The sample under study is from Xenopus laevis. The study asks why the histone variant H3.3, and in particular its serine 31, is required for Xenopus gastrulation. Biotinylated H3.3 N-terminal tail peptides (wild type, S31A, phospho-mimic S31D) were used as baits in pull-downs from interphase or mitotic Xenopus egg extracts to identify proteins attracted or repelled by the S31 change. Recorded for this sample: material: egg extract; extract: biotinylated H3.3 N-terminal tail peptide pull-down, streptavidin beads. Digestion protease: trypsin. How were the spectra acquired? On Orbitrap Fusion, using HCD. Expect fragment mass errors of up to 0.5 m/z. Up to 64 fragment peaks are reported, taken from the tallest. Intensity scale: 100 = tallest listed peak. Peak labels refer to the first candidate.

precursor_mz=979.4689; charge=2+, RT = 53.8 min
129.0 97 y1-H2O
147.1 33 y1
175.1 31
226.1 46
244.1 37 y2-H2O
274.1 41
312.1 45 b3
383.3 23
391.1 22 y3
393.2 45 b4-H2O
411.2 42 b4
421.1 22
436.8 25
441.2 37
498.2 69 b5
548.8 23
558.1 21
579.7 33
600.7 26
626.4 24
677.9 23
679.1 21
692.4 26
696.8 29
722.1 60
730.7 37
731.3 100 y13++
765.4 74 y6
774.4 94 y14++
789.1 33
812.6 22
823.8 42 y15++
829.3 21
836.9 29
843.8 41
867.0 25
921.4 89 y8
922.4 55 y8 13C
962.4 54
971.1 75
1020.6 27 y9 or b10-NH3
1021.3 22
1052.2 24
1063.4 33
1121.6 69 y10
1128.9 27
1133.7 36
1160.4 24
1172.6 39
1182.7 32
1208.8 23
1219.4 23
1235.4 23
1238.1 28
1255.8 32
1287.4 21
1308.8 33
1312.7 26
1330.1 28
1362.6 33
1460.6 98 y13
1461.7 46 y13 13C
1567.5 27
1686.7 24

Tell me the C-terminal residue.
Lysine, written K.

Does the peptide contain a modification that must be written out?
Yes. To be listed: cyclisation to pyroglutamate on the N-terminus.

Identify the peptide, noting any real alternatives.
[Gln->pyro-Glu]-QLSVSPQNTVGVRCDEDK, 99%

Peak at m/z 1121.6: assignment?
m/z 1121.6 is labelled y10, which refers to the last 10 residues (TVGVRCDEDK), charge 1+.

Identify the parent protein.
Zona pellucida sperm-binding protein 3 (XELAEV_18019354mg, A0A974HUC6), residues 62 to 79.

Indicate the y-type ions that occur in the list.
y1, y3, y6, y8, y10, y13, y14 and y15.

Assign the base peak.
m/z 731.3 is due to y13++, that is, the last 13 residues (PQNTVGVRCDEDK), charge 2+.